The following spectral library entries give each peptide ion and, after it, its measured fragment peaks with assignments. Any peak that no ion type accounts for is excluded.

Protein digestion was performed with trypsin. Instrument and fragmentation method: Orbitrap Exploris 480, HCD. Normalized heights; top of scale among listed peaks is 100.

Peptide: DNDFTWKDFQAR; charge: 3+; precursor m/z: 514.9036
120.080 100 Imm-F
159.091 27 Imm-W
175.118 19 y1
202.081 7 a2
213.049 6 b2-NH3
230.076 12 b2
246.154 7 y2
374.214 7 y3
382.703 7 y6^2+
475.742 8 y7^2+
521.279 15 y4
526.266 9 y8^2+
636.304 33 y5
764.399 29 y6
950.478 9 y7
Assignment confidence: very strong, 99%